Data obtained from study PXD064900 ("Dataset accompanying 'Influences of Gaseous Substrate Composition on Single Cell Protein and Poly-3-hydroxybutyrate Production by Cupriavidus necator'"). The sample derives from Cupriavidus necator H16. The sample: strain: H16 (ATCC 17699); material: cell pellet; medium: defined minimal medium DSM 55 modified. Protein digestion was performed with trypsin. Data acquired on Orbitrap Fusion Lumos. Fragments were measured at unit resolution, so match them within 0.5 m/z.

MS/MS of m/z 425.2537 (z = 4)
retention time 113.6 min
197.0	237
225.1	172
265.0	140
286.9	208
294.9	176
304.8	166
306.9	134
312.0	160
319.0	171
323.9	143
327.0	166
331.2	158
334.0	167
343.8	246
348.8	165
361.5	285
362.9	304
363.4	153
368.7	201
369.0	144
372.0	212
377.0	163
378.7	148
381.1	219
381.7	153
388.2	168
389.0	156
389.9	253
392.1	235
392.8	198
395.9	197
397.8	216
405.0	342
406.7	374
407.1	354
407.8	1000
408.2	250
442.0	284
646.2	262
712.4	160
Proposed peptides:
* RGIDKAVAAAVEELKK (confidence 95%)
Mods: none | Error: +1.2 ppm | Order not shown by the fragments: R1-I3, D4-A8, A9-V11
Marked peaks: b2-NH3 197.0, b3 327.0, y3 388.2, b8²⁺ 406.7, b4 or b9²⁺ 442.0, y5 646.2, b14²⁺ 712.4